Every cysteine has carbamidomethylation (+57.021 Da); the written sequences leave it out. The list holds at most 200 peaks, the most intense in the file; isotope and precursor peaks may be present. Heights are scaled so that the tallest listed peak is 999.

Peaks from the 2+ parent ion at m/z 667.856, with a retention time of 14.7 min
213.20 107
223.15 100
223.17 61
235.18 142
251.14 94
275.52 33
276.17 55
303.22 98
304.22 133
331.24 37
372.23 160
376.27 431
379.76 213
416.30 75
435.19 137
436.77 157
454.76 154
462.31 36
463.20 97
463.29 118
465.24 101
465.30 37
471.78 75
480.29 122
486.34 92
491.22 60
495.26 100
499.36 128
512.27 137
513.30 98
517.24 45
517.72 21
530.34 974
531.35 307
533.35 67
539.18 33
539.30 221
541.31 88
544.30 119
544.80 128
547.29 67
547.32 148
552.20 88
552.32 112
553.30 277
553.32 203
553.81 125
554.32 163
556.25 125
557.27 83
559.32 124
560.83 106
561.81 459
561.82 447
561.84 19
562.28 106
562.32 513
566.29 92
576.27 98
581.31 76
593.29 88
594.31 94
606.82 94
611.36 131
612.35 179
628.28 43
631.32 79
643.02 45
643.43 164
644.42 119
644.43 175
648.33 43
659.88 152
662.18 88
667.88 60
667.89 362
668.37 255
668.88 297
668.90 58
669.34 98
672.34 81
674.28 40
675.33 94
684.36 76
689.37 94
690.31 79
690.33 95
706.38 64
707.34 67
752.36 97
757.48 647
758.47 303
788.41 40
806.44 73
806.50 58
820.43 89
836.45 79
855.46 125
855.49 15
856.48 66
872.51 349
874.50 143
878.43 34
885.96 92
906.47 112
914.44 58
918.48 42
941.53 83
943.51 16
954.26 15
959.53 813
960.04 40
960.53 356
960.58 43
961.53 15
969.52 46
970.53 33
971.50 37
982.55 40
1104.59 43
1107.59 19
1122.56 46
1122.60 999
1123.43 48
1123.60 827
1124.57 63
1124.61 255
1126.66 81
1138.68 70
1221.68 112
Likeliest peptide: LVYSDNLNLQR (confidence 0.99)
Molecular formula: C58H95N17O19 | Theoretical neutral mass: 1333.6990 Da | Backbone bonds with an ion: 9 of 10 | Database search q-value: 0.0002 | Source protein: Vacuolar protein 8 (VAC8, P39968) | Location: 55-65 | Protein's organism: Saccharomyces cerevisiae | Order taken from the database: Q10-R11
Peak identities:
213.20  b2
303.22  y2
376.27  b3
416.30  y3
436.77  y7^2+
463.29  b4
480.29  y8^2+
530.34  y4
531.35  y4 M+1
561.81  y9^2+
611.36  y10^2+
643.43  y5
674.28  b6-H2O
675.33  b6-NH3
757.48  y6
758.47  y6 M+1
788.41  b7-NH3
855.46  y7-NH3
872.51  y7
941.53  y8-H2O
959.53  y8
1104.59  y9-H2O
1122.60  y9
1123.43  y9 M+1
1221.68  y10

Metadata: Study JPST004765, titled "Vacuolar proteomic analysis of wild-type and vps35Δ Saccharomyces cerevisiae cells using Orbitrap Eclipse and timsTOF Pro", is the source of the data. Origin (species): Saccharomyces cerevisiae. Recorded for this sample: strain: BY4741; material: isolated vacuoles; genotype: wild type; time: stationary phase. Proteins were proteolysed with trypsin. Fragment tolerance: 0.5 m/z.